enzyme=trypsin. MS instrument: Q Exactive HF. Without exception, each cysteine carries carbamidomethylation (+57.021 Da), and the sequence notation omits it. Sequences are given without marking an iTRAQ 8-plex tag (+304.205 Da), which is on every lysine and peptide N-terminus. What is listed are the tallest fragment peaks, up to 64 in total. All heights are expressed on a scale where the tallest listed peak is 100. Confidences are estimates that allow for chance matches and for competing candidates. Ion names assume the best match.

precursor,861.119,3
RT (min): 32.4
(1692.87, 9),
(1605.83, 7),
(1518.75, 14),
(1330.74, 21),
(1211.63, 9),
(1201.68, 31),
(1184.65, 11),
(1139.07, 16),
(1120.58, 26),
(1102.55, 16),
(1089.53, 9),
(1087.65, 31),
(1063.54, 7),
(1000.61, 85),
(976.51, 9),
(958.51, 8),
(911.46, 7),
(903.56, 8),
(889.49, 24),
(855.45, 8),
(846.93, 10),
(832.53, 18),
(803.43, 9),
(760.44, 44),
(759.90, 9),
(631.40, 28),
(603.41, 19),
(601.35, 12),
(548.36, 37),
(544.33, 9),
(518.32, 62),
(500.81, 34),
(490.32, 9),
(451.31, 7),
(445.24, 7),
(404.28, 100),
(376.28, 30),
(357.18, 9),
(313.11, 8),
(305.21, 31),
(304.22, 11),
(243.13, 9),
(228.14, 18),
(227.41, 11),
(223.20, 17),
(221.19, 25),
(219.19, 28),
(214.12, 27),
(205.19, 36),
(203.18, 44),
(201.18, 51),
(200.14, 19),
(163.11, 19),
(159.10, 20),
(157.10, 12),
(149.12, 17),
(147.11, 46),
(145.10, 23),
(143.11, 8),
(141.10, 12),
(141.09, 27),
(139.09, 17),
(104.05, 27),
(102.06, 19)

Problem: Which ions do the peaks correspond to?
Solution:
102.06	imm E
104.05	imm M
200.14	int. NL-CO
228.14	int. NL
243.13	int. LE
357.18	int. NLE
376.28	a_1
404.28	b_1
451.31	y_1
490.32	a_2
500.81	y_7++
518.32	b_2
544.33	y_8++
548.36	y_2
601.35	y_9++
603.41	a_3
631.40	b_3
759.90	y_12++
760.44	b_4
803.43	y_13++
832.53	y_5
846.93	y_14++
855.45	parent-NH3+++
889.49	b_5
903.56	y_6
911.46	y_15++
958.51	b_6-H2O
976.51	b_6
1000.61	y_7
1063.54	b_7
1087.65	y_8
1089.53	y_18++
1102.55	b_8-H2O
1120.58	b_8
1184.65	y_9-NH3
1201.68	y_9
1330.74	y_10
1605.83	y_13
1692.87	y_14

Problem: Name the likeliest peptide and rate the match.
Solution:
* VNLEESSGMENSPAGARPK, 0.99

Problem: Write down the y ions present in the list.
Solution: y1, y2, y5, y6, y7, y8, y9, y10, y12, y13, y14, y15 and y18.

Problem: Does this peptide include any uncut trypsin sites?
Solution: The peptide contains none.